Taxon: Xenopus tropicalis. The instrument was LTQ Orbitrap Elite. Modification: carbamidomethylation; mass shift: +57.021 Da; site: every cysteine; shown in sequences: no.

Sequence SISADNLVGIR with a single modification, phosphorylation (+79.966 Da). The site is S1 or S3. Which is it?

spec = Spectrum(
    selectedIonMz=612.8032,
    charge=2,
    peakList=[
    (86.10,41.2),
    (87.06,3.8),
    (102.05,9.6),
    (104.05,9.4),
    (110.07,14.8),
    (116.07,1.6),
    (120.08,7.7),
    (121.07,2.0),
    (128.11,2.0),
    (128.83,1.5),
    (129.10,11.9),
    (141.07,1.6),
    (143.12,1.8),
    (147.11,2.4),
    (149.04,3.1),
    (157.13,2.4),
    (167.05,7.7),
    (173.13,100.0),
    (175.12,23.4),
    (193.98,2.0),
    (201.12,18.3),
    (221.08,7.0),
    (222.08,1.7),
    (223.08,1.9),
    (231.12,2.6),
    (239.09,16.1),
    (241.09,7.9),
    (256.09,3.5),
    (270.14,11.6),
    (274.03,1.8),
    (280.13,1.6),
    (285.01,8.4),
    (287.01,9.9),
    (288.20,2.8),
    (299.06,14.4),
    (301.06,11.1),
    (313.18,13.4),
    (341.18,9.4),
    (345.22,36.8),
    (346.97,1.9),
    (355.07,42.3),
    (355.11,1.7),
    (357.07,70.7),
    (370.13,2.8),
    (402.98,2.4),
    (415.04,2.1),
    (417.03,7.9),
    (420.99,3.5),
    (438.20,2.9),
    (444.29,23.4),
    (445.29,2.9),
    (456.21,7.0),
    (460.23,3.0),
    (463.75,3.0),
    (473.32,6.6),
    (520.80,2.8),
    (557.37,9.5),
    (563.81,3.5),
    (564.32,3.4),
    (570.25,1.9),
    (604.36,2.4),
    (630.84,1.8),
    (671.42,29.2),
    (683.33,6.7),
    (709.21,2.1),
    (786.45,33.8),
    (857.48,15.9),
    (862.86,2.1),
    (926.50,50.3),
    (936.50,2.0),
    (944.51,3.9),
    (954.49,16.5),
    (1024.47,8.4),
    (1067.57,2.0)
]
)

The ions b_2 at 201.12 and y_9 at 1024.47 fit S3 and not S1. S3 is the modified position, so the peptide reads SIS[+79.9663]ADNLVGIR.

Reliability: firm, 99%
Ion assignments: 86.10 -> immonium L/I; 87.06 -> immonium N; 173.13 -> a_2; 175.12 -> y_1; 201.12 -> b_2; 270.14 -> b_3-H3PO4; 288.20 -> y_2; 341.18 -> b_4-H3PO4; 345.22 -> y_3; 444.29 -> y_4; 445.29 -> y_4 M+1; 456.21 -> b_5-H3PO4; 463.75 -> y_9-H3PO4²⁺; 557.37 -> y_5; 563.81 -> parent-H3PO4²⁺; 564.32 -> parent-H3PO4²⁺ M+1; 570.25 -> b_6-H3PO4; 671.42 -> y_6; 683.33 -> b_7-H3PO4; 786.45 -> y_7; 857.48 -> y_8; 926.50 -> y_9-H3PO4; 1024.47 -> y_9